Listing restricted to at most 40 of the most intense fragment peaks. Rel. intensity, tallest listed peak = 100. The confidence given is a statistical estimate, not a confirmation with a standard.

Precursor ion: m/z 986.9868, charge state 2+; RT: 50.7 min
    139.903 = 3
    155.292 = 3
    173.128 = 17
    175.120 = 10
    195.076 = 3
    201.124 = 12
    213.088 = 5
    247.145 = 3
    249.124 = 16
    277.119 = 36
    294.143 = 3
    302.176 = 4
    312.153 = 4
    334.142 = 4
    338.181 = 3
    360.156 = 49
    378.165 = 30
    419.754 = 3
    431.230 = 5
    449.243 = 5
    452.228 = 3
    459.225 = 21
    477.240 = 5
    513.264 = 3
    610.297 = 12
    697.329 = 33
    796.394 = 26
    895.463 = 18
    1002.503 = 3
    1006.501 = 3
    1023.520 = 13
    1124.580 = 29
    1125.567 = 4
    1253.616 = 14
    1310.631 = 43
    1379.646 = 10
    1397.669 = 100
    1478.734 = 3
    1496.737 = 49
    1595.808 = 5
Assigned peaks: int. TV-CO 173.128, y1 175.120, int. TV 201.124, a2 249.124, b2 277.119, y2 338.181, b3-H2O 360.156, b3 378.165, a4 449.243, y3 452.228, b4-H2O 459.225, b4 477.240, y5 610.297, y6 697.329, y7 796.394, y8 895.463, y9-NH3 1006.501, y9 1023.520, y10 1124.580, y11 1253.616, y12 1310.631, y13-H2O 1379.646, y13 1397.669, y14-H2O 1478.734, y14 1496.737, y15 1595.808
ID: FETVVSGETQVVSGTNYR, probability 99%
Mass error: +2.7 ppm
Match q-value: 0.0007
Measured neutral mass: 1971.959 Da

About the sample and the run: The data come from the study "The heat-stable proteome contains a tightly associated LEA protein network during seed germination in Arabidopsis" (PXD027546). The sample under study is from Arabidopsis thaliana. Recorded for this sample: strain: Col-0; genotype: wild type; extract: heat-stable protein fraction. The protease here was trypsin. Acquired on Q Exactive HF with HCD.